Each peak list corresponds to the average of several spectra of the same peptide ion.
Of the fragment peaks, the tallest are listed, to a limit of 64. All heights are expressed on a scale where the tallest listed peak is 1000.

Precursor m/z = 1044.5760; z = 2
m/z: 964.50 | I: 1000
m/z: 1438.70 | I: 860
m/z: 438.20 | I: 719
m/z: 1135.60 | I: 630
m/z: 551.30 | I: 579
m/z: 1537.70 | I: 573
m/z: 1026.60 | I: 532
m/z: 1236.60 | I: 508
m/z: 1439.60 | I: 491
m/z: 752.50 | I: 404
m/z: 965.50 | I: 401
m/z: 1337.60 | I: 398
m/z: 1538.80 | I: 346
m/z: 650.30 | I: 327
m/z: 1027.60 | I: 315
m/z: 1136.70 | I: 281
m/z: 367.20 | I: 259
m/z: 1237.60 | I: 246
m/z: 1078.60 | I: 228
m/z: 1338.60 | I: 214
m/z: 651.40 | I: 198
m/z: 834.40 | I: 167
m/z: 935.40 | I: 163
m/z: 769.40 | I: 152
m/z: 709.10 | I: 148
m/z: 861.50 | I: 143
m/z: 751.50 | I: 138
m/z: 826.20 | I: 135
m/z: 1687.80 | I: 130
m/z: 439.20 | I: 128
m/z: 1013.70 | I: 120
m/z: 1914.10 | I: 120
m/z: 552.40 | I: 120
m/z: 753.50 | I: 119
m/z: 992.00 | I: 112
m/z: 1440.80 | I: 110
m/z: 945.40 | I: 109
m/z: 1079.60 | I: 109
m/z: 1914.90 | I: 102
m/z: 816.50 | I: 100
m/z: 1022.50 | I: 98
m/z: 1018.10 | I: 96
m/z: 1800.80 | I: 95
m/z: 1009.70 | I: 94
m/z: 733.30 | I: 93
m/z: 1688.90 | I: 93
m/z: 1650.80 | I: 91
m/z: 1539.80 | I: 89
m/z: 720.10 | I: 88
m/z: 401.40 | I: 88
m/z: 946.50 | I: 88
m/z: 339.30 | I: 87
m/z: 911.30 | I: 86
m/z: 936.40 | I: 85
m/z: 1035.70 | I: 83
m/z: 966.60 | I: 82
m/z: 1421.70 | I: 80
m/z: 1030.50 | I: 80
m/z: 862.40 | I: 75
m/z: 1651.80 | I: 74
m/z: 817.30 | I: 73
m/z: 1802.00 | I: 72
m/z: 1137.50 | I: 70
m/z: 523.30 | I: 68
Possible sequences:
#1 Q[-17.0265]GVVAIVTTTGNPDTHIILR (confidence 99%)
Modified residues: cyclisation to pyroglutamate on Q1
Protein match: Putative phospho-2-dehydro-3-deoxyheptonate aldolase (SPAC24H6.10c, Q09755)
Residues: 229-248
Species: Schizosaccharomyces pombe
Ion assignments:
964.50,y8
1438.70,y13
438.20,b5
1135.60,y10
551.30,b6
1537.70,y14
1236.60,y11
1439.60,y13 isotope
752.50,y6
965.50,y8 isotope
1337.60,y12
1538.80,y14 isotope
650.30,b7
1136.70,y10 isotope
367.20,b4
1237.60,y11 isotope
1078.60,y9
1338.60,y12 isotope
651.40,y5
834.40,b9-H2O
935.40,b10-H2O
769.40,y14 2+
861.50,y16 2+
751.50,b8
826.20,y15 2+
1687.80,b17
439.20,b5 isotope
1914.10,b19
552.40,b6 isotope
753.50,y6 isotope
1079.60,y9 isotope
1914.90,b19 isotope
1800.80,b18
733.30,b8-H2O
1688.90,b17 isotope
1650.80,y15
720.10,y13 2+
401.40,y3
911.30,y17 2+
936.40,b10-H2O isotope
1035.70,prec-H2O 2+
1421.70,y13-NH3
1651.80,y15 isotope
1802.00,b18 isotope
523.30,a6

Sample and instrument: Species of origin: Schizosaccharomyces pombe. The spectra were recorded with CID fragmentation. The fragment scans are low resolution (about ±0.5 m/z).